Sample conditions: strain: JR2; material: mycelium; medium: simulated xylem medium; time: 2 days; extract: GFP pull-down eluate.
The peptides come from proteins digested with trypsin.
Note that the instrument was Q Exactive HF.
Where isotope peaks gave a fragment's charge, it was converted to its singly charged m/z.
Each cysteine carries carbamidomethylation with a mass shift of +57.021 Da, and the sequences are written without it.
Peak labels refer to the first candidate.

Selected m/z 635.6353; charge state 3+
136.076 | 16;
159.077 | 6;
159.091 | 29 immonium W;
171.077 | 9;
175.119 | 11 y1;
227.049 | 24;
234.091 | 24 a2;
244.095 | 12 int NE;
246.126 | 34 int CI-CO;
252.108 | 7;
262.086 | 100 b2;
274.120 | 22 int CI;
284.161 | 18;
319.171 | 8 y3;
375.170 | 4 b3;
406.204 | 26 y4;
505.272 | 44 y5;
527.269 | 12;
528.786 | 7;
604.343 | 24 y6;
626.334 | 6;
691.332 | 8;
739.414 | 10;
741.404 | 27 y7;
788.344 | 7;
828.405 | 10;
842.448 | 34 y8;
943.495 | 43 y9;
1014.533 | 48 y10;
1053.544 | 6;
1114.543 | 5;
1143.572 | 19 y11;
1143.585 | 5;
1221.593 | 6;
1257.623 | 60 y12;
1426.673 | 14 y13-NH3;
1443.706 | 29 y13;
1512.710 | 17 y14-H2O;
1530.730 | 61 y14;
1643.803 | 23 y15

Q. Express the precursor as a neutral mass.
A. 1903.884 Da, found by subtracting 1.00728 from the m/z and multiplying the difference by 3.

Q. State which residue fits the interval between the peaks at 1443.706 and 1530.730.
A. A residue mass of 87.032, that of serine (S), matches the observed gap of 87.024.

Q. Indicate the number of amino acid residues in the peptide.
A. A total of 17 residues.

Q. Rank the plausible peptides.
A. {"TCISWNEATTHVVSGSR": "99%"}